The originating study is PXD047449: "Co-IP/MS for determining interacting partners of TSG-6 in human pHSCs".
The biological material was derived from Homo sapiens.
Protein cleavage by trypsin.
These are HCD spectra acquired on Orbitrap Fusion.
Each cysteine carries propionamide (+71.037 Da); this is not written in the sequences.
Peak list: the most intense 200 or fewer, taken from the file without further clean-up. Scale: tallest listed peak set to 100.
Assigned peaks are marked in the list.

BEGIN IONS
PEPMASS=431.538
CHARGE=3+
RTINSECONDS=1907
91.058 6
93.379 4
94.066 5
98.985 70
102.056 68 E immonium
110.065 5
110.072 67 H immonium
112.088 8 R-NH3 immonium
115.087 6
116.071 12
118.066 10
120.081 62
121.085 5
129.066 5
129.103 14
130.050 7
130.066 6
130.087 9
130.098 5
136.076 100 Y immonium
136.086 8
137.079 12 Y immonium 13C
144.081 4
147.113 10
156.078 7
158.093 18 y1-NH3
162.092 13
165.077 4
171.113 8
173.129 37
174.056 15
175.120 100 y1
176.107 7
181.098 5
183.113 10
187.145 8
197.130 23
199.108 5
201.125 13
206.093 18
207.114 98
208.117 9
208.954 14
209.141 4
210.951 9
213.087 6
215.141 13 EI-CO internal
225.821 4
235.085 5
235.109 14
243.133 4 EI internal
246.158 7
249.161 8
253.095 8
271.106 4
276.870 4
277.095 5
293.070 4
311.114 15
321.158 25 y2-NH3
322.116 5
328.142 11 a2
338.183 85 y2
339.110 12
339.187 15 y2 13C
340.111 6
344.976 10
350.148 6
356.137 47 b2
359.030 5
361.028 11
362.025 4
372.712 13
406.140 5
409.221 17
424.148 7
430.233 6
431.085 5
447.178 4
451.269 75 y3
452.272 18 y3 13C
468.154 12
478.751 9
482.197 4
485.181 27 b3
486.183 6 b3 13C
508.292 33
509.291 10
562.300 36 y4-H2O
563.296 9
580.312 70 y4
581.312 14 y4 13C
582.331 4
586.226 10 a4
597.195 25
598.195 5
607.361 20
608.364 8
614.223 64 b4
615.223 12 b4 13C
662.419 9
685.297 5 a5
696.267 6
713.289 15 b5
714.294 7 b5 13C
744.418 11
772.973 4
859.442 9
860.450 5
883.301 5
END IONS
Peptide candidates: {"W[Dioxidation]HEEVEIYR": 0.90}
Mods: dioxidation on W1 | Formula: C58H81N15O19 | Bond coverage: 7 of 8 | Taxon: Bos taurus